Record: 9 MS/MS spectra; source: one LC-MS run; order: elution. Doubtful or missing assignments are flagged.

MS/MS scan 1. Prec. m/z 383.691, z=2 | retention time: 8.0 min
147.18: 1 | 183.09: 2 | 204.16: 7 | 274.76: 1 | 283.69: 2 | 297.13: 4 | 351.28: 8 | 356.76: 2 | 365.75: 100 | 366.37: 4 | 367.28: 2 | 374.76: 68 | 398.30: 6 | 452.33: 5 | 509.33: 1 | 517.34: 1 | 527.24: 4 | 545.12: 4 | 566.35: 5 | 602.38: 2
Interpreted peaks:
mz,ion
147.18,y1
204.16,y2
351.28,y3
452.33,y4
566.35,y6
283.69,y6²⁺
183.09,b2-H2O
297.13,b4-H2O
398.30,b5-H2O
602.38,b7-H2O
374.76,precursor-H2O²⁺
Putative peptide: EAGGTFGK, confident
PTMs: none
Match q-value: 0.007
Order taken from the database: E1-A2

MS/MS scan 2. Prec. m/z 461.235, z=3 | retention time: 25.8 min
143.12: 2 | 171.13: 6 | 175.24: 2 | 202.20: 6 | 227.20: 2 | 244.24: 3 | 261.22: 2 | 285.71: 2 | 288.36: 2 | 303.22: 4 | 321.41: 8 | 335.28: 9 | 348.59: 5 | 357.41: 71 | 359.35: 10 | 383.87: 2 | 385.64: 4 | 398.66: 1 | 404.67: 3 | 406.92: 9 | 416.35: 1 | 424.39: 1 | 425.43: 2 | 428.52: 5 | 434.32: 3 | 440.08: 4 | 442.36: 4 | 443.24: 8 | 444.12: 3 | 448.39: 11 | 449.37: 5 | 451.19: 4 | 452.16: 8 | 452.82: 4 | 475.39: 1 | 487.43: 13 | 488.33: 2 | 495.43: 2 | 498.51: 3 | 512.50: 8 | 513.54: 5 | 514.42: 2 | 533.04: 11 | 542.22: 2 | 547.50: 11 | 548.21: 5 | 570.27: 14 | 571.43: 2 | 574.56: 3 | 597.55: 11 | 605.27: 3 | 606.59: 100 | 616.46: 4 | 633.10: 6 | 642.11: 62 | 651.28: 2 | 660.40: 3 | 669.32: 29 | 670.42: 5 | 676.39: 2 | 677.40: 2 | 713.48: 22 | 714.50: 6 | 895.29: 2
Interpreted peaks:
mz,ion
175.24,y1
359.35,y3
487.43,y4
244.24,y4²⁺
616.46,y5
713.48,y6
357.41,y6²⁺
406.92,y7²⁺
533.04,y9²⁺
606.59,y10²⁺
642.11,y11²⁺
171.13,b2
570.27,b5
669.32,b6
335.28,b6²⁺
448.39,b8²⁺
512.50,b9²⁺
597.55,y10-H2O²⁺
143.12,a2
488.33,y4 isotope
571.43,b5 isotope
670.42,b6 isotope
714.50,y6 isotope
Putative peptide: VAM[Oxidation]DHVPEQALR, confident
PTMs: oxidation on M3
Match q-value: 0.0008
Order taken from the database: D4-H5, A10-L11

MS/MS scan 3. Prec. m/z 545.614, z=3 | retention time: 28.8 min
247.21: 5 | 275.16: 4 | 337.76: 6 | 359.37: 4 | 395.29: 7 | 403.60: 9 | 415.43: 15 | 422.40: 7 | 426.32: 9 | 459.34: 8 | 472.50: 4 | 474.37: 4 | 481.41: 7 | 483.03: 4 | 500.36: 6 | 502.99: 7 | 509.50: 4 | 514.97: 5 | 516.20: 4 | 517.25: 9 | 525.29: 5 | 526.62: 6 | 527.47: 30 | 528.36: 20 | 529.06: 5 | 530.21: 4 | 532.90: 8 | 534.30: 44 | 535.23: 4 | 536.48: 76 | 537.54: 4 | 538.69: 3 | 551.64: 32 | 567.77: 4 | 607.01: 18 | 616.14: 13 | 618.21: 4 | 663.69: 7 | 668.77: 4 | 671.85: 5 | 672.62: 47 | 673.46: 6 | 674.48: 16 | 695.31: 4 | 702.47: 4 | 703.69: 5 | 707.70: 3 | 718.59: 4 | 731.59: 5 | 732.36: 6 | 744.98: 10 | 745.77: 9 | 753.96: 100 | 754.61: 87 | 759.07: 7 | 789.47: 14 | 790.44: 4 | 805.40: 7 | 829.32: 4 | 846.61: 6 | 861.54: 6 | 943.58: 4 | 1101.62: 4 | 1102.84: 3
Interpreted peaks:
mz,ion
426.32,y3
527.47,y4
674.48,y5
789.47,y6
395.29,y6²⁺
459.34,y7²⁺
1101.62,y9
551.64,y9²⁺
616.14,y10²⁺
672.62,y11²⁺
753.96,y12²⁺
534.30,b4
718.59,b6
846.61,b7
481.41,b8²⁺
607.01,y10-H2O²⁺
744.98,y12-H2O²⁺
517.25,b4-NH3
943.58,b8-H2O
535.23,b4 isotope
790.44,y6 isotope
Putative peptide: KYLEPSKDFTHNR, confident
PTMs: none
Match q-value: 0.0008
Order taken from the database: P5-S6, H11-R13

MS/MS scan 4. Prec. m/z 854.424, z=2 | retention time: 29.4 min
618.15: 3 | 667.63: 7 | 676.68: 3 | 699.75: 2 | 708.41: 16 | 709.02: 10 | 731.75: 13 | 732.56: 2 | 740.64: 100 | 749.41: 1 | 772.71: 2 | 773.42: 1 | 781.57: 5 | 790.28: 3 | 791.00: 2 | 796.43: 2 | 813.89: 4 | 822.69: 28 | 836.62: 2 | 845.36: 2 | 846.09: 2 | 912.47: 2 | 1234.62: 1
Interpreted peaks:
mz,ion
740.64,y12²⁺
796.43,b7
781.57,b13²⁺
618.15,y5-H2O
731.75,b12²⁺ or y12-H2O²⁺
845.36,precursor-H2O²⁺
Putative peptide: LDPAKRDEFM[Oxidation]NEVK, probable
PTMs: oxidation on M10
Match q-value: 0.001
Source protein: Mitochondrial import inner membrane translocase subunit (CGI_10011086, K1RCL2)
Order taken from the database: L1-D2, P3-D7, E8-V13

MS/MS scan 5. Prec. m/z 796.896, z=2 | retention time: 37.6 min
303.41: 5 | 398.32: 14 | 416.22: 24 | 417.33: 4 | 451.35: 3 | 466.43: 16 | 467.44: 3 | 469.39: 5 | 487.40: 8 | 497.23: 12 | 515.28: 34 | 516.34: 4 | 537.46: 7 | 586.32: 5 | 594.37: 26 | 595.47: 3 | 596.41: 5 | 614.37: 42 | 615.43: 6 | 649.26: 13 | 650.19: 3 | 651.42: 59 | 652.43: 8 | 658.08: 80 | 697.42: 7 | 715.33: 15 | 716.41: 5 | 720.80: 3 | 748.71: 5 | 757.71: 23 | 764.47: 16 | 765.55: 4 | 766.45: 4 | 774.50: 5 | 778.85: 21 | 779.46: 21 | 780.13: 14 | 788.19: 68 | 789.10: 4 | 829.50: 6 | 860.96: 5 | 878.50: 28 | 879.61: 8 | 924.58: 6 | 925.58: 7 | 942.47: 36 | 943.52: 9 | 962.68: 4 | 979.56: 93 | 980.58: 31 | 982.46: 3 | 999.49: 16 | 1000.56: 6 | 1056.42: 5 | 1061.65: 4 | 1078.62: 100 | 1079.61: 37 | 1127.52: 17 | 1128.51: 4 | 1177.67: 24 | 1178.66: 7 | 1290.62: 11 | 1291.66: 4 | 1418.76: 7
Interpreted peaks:
mz,ion
303.41,y2
764.47,y6
878.50,y7
487.40,b4
658.08,b6
715.33,b7
829.50,b8
1290.62,b12
1418.76,b13
649.26,y5-H2O
469.39,b4-H2O
697.42,b7-H2O
788.19,precursor-H2O²⁺
650.19,y5-H2O isotope
716.41,b7 isotope
765.55,y6 isotope
879.61,y7 isotope
1291.66,b12 isotope
Putative peptide: DLEEGNGNPHQVKR, possible

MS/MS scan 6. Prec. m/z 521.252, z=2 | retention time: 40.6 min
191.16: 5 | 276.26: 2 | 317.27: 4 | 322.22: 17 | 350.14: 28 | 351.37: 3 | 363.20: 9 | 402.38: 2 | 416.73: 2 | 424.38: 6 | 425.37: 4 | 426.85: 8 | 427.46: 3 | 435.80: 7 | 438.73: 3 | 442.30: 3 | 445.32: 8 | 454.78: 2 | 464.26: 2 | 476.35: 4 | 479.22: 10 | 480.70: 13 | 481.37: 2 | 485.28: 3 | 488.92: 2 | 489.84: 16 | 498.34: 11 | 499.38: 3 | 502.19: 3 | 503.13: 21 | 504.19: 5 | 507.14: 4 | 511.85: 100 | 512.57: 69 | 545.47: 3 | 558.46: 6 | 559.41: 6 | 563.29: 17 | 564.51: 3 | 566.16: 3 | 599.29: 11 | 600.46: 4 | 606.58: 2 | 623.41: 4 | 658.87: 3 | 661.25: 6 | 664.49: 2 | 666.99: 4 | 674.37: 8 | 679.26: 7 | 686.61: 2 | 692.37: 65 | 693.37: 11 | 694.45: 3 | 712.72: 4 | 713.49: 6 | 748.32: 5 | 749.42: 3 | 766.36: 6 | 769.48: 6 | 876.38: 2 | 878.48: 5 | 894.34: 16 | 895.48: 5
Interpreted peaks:
mz,ion
276.26,y2
363.20,y3
476.35,y4
563.29,y5
692.37,y6
878.48,y7
350.14,b2
479.22,b3
566.16,b4
679.26,b5
766.36,b6
894.34,b7
674.37,y6-H2O
661.25,b5-H2O
748.32,b6-H2O
876.38,b7-H2O
322.22,a2
511.85,precursor-H2O²⁺
693.37,y6 isotope
749.42,b6-H2O isotope
895.48,b7 isotope
Putative peptide: YWESLSKE, probable
PTMs: none
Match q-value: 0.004
Order taken from the database: none

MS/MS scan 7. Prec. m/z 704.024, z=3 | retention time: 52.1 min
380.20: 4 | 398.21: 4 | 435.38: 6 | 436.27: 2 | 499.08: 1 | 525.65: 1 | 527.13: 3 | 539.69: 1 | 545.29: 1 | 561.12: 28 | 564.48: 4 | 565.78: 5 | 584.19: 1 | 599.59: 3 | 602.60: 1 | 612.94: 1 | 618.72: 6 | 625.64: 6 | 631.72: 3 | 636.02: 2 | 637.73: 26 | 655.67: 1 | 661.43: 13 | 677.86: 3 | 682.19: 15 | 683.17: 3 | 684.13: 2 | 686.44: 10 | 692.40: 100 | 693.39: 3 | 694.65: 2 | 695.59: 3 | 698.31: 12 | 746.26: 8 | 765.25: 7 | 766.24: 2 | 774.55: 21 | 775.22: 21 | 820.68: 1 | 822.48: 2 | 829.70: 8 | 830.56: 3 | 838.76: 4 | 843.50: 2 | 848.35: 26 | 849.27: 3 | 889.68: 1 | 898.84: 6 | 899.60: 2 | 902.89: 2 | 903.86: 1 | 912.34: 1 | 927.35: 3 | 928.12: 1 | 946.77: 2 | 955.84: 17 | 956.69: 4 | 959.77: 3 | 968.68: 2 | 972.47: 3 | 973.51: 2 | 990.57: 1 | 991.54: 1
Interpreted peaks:
mz,ion
435.38,y3
564.48,y4
822.48,y6
561.12,y9²⁺
682.19,y11²⁺
774.55,y13²⁺
848.35,y14²⁺
955.84,y17²⁺
637.73,y17³⁺
661.43,y18³⁺
398.21,b5-H2O
698.31,precursor-H2O³⁺
436.27,y3 isotope
Putative peptide: EAGGTFGKIEAAREEEFIR, confident
PTMs: none
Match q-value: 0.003
Order taken from the database: G3-T5, G7-K8, I9-E10, A11-R13, F17-R19

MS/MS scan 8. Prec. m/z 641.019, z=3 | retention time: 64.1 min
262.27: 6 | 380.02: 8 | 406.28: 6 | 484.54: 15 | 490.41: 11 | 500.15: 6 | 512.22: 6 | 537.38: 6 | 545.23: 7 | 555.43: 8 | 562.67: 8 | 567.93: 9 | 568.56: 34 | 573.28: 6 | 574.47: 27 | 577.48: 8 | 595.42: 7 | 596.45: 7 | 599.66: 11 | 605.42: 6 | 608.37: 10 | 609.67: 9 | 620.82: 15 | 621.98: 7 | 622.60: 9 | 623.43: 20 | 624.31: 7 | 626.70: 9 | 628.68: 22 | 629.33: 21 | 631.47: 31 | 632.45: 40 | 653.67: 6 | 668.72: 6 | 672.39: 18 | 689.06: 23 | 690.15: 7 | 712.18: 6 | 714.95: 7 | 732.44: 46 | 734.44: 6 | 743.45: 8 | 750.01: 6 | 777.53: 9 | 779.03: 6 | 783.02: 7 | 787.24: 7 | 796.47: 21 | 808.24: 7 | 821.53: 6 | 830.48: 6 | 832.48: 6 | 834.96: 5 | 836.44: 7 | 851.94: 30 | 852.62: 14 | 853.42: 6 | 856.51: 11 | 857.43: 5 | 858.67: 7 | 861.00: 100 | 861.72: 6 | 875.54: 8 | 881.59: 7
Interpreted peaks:
mz,ion
490.41,y9²⁺
689.06,y13²⁺
732.44,y14²⁺
796.47,y15²⁺
861.00,y16²⁺
574.47,y16³⁺
545.23,b5
620.82,b12²⁺
851.94,y16-H2O²⁺
568.56,y5 or y16-H2O³⁺
Putative peptide: SIEQSANLVGLKLPTVDH, confident
PTMs: none
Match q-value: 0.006
Order taken from the database: S1-I2, A6-V9, G10-K12, L13-H18

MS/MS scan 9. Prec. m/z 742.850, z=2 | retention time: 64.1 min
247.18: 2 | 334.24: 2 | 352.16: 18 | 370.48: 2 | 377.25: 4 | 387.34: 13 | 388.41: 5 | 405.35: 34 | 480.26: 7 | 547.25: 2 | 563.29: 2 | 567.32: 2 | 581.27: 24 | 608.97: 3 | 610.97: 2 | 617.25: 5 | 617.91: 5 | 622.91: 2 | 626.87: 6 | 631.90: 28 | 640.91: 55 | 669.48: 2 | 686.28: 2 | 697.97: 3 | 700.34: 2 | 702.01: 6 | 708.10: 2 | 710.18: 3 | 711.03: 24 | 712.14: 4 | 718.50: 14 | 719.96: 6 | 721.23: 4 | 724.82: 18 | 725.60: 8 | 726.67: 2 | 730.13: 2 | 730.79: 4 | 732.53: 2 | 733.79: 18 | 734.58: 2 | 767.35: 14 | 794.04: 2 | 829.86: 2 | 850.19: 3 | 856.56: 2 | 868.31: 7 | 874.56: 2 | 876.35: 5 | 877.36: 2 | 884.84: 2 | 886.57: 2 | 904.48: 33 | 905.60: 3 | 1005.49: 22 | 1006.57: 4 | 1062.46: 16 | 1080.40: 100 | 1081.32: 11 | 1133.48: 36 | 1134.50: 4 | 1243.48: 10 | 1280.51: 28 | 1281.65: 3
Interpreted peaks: nothing assigned
Putative peptide: no peptide assigned

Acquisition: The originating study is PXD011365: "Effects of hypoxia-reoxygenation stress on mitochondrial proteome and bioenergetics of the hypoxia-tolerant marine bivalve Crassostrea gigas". This one is from Magallana gigas. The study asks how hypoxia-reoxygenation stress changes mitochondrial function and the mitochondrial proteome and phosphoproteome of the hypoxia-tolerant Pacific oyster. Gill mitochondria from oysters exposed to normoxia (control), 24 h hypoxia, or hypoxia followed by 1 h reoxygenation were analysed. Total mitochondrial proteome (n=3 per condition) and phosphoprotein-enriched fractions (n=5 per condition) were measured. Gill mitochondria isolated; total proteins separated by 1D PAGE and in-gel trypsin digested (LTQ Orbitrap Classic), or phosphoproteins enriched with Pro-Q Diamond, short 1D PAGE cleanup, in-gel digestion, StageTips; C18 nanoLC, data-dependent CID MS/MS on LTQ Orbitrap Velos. Sample conditions: material: gill mitochondria. Protein digestion was performed with trypsin. Fragmentation mode: CID. Fragment m/z values are accurate only to about 0.5.